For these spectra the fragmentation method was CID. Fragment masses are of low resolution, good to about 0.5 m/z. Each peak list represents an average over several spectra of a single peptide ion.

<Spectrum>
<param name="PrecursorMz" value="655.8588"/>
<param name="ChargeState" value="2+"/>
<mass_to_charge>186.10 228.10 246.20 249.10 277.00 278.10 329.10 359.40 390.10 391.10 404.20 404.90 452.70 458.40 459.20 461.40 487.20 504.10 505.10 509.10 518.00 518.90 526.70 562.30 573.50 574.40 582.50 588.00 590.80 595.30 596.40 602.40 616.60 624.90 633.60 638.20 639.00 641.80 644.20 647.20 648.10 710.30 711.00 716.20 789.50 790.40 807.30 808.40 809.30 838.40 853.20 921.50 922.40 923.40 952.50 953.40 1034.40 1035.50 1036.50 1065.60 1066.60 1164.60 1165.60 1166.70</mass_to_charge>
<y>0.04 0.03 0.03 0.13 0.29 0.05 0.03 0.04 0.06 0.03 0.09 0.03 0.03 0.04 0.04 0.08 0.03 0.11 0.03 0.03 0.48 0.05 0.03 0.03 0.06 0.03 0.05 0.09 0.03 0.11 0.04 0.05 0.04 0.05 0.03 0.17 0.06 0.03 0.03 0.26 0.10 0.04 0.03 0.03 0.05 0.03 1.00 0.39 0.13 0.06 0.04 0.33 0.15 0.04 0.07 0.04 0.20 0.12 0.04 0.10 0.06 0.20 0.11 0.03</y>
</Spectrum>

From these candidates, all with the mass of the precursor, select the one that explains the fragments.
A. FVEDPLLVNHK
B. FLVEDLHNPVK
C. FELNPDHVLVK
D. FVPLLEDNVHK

C fits best. b and y ion matches: 3 for A, 4 for B, 20 for C and 2 for D.

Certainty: 99%
Marked peaks: 807.30 [y7], 518.00 [y9^2], 808.40 [y7 isotope], 921.50 [y8], 277.00 [b2], 1034.40 [y9], 1164.60 [b10], 922.40 [y8 isotope], 249.10 [a2], 1035.50 [y9 isotope], 504.10 [b4], 595.30 [y5], 1165.60 [b10 isotope], 1065.60 [b9], 404.20 [y7^2], 461.40 [y8^2], 952.50 [b8], 390.10 [b3], 1066.60 [b9 isotope], 789.50 [y7-H2O], 853.20 [b7], 710.30 [y6], 596.40 [y5 isotope], 458.40 [y4], 953.40 [b8 isotope], 228.10 [y2-H2O], 246.20 [y2], 487.20 [b4-NH3], 716.20 [b6], 505.10 [b4 isotope]